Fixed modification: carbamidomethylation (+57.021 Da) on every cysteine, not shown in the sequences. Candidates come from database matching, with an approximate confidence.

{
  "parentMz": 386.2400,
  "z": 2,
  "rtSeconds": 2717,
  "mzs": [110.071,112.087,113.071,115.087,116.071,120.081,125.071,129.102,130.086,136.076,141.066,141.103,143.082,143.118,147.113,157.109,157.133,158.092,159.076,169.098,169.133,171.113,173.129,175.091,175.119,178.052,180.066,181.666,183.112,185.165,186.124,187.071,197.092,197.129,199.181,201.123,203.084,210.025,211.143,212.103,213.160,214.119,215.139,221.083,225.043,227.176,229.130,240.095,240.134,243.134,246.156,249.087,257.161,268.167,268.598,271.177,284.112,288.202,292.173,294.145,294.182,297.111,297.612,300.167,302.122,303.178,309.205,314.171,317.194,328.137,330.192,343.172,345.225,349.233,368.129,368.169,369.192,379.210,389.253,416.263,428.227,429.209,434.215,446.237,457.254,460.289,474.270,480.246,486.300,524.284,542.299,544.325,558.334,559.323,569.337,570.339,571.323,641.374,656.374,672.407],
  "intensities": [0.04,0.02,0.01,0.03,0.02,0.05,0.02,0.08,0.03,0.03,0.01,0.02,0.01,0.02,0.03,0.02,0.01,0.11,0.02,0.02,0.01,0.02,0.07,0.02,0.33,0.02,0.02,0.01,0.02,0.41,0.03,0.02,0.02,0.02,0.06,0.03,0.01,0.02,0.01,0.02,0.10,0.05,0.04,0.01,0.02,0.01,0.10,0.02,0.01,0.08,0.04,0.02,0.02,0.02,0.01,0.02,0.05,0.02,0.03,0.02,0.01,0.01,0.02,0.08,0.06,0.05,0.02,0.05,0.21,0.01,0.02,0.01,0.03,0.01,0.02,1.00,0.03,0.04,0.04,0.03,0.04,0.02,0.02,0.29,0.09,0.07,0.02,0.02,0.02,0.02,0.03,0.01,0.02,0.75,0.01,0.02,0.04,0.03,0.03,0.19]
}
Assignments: {"112.09": "R-NH3 immonium", "115.09": "internal-AA-CO", "143.08": "internal-AA", "157.11": "y1-H2O", "158.09": "y1-NH3", "175.12": "y1", "185.17": "a2", "199.18": "internal-LL-CO", "213.16": "b2", "215.14": "internal-LE-CO", "227.18": "internal-LL", "229.13": "y2-NH3", "243.13": "internal-LE", "246.16": "y2", "300.17": "y3-NH3", "314.17": "internal-LEA", "317.19": "y3", "428.23": "y4-H2O", "429.21": "y4-NH3", "446.24": "y4", "542.30": "y5-NH3", "559.32": "y5", "672.41": "y6"}
Top hit: VLLEAAR
Estimated confidence: 99%
Formula: C34H62N10O10
Monoisotopic mass: 770.4650 Da
Precursor mass error: +0.5 ppm
Bonds covered: 6 of 6
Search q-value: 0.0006
Protein match: Phosphoheptose isomerase (gmhA, P9WGG1)
Location: 26-32
Protein's organism: Mycobacterium tuberculosis
Observed mass: 770.465 Da

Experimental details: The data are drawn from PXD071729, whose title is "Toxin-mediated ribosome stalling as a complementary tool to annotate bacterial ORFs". The origin of the sample is Mycobacterium tuberculosis H37Rv. The proteins underwent trypsin digestion. MS used: Orbitrap Eclipse.